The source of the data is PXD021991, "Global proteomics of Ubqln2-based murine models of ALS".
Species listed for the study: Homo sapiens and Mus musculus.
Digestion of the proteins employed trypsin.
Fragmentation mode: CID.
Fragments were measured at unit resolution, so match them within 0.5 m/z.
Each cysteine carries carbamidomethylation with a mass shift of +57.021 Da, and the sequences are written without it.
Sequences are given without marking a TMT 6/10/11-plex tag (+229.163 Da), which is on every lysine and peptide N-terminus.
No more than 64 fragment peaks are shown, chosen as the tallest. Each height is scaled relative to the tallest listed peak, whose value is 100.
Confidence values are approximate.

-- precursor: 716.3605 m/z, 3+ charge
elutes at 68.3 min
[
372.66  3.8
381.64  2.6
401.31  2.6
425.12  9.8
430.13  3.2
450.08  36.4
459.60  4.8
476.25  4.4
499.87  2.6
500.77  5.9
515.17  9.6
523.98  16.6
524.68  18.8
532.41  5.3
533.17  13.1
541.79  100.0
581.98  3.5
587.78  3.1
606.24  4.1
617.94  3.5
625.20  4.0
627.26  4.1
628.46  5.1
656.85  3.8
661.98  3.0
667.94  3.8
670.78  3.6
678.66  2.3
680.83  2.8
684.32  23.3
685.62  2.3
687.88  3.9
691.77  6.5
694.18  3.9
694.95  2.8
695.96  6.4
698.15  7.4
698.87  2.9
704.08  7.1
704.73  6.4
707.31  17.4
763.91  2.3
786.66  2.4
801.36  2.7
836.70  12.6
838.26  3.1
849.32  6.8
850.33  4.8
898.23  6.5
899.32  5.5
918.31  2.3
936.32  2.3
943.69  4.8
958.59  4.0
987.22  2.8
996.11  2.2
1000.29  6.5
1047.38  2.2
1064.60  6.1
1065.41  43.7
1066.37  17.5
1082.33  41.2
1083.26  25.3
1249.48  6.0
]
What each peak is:
m/z 425.12: b7++
m/z 430.13: b2+
m/z 450.08: y8++
m/z 476.25: y4+
m/z 523.98: b9-H2O++
m/z 541.79: y10++
m/z 606.24: y11++
m/z 684.32: y13-H2O++
m/z 801.36: y7+
m/z 836.70: b15++
m/z 849.32: b7+
m/z 850.33: b7+ isotope
m/z 898.23: y8+
m/z 918.31: b8-H2O+
m/z 936.32: b8+
m/z 1065.41: b9+
m/z 1066.37: b9+ isotope
m/z 1082.33: y10+
m/z 1083.26: y10+ isotope
m/z 1249.48: b11+
Top hit: TVTSSGSSEPSPPEVDVSR - firm
Modifications: only the fixed ones
Chemical formula: C86[13C]4H148N23[15N]O36
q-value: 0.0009
Protein match: F-box only protein 38 (Fbxo38, Q8BMI0)
Residues: 736-754
Taxon: Mus musculus
Neutral mass: 2146.060 Da